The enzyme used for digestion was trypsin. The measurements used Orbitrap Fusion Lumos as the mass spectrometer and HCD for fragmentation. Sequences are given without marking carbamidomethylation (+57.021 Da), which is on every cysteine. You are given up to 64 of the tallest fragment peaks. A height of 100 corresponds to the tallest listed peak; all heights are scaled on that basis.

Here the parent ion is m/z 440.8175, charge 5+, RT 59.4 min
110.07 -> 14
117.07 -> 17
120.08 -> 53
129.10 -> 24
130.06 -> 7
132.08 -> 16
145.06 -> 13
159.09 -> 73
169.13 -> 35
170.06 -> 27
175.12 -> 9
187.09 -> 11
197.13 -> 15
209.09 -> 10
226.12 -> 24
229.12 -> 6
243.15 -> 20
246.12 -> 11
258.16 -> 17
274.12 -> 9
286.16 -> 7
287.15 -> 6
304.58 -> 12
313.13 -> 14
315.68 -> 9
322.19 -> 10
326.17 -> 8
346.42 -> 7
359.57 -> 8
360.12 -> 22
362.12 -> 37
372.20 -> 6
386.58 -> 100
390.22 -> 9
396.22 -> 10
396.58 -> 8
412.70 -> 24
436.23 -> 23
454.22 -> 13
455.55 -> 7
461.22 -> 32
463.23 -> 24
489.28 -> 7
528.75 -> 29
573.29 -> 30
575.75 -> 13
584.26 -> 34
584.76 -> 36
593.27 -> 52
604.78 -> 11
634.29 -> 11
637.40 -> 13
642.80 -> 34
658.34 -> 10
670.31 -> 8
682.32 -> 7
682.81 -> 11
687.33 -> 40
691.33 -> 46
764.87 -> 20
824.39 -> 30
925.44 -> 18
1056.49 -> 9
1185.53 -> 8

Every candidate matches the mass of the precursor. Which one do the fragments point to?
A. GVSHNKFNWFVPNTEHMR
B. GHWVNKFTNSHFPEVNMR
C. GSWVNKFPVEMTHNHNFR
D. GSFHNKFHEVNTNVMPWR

It is C, GSWVNKFPVEMTHNHNFR. Matches (b and y ions) = 1 for A, 1 for B, 19 for C and 2 for D.

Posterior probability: 99%
Explained peaks: imm H at 110.07, a2 at 117.07, imm F at 120.08, b2 at 145.06, imm W at 159.09, internal PV-CO at 169.13, y1 at 175.12, internal PV at 197.13, internal VE at 229.12, internal NK at 243.15, internal SW-CO at 246.12, internal WV-CO at 258.16, internal SW at 274.12, internal WV at 286.16, y4++ at 287.15, b3-H2O at 313.13, y2 at 322.19, internal PVE at 326.17, internal NKF at 390.22, y6++ at 412.70, y3 at 436.23, y7-H2O++ at 454.22, y11+++ at 461.22, y7++ at 463.23, internal VNKF at 489.28, y8++ at 528.75, y4 at 573.29, y9-H2O++ at 584.26, y9-H2O++ M+1 at 584.76, y9++ at 593.27, y10-NH3++ at 634.29, y10++ at 642.80, y5-NH3 at 670.31, y11-H2O++ at 682.32, y11-NH3++ at 682.81, y5 at 687.33, y11++ at 691.33, y12++ at 764.87, y6 at 824.39, y7 at 925.44, y8 at 1056.49, y9 at 1185.53